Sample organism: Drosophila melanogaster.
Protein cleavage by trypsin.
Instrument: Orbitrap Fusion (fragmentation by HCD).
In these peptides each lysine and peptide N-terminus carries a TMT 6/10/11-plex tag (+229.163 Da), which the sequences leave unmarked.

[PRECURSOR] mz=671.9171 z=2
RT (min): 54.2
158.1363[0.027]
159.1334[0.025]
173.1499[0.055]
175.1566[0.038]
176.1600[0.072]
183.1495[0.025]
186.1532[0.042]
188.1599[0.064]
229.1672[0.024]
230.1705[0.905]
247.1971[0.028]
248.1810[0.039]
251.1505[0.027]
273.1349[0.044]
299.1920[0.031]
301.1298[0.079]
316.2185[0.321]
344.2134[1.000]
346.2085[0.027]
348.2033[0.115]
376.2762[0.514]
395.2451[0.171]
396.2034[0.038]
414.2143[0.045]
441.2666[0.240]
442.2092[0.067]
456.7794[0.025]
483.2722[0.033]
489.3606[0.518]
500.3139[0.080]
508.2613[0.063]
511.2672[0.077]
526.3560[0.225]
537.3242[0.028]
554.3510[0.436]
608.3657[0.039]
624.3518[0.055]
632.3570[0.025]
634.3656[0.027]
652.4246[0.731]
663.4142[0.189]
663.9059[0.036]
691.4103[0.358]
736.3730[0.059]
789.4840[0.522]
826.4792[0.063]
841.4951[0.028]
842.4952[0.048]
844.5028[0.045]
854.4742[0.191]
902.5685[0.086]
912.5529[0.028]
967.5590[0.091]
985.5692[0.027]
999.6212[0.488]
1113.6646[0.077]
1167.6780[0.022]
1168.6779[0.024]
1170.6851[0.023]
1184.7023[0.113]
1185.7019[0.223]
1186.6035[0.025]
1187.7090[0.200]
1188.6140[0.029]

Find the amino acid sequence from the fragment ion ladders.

The precursor at m/z 671.9171, charge 2+, has a neutral mass of 1341.820 Da.

From the C-terminus, the y series, with water plus one proton (19.018) as its origin:
y1 376.2762: +357.2584 = K(+229.16)
y2 489.3606: +113.0844 = L/I
y3 652.4246: +163.0640 = Y
y4 789.4840: +137.0594 = H
y5 902.5685: +113.0845 = L/I
y6 999.6212: +97.0527 = P
MH+ exceeds the last y ion by 343.21, corresponding to N with the terminal +229.16

Starting from a proton (1.007), the b series reads from the N-terminus:
b1 344.2134: +343.2061 = N with the terminal +229.16
b2 441.2666: +97.0532 = P
b3 554.3510: +113.0844 = L/I
b4 691.4103: +137.0593 = H
b5 854.4742: +163.0639 = Y
b6 967.5590: +113.0848 = L/I
What is left from the last b ion to MH+ less water: 357.26 = K(+229.16)

The matching peptide is NPLHYLK; 1341.817 Da is its calculated mass. The steps do not tell L from I, so the letters chosen there are not shown by the ladders.

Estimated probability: 0.99
Ion assignments: 344.2134: b1+ | 230.1705: whole tag | 652.4246: y3+ | 789.4840: y4+ | 489.3606: y2+ | 376.2762: y1+ | 999.6212: y6+ | 554.3510: b3+ | 691.4103: b4+ | 316.2185: a1+ | 441.2666: b2+ | 526.3560: a3+ | 854.4742: b5+ | 663.4142: a4+ | 395.2451: y4++ | 348.2033: internal PLH | 967.5590: b6+ | 902.5685: y5+ | 500.3139: y6++ | 301.1298: internal HY | 511.2672: internal PLHY | 826.4792: a5+ | 624.3518: internal PLHYL | 414.2143: internal LHY | 273.1349: internal HY-CO | 537.3242: b3-NH3+ | 251.1505: internal LH | 346.2085: b4++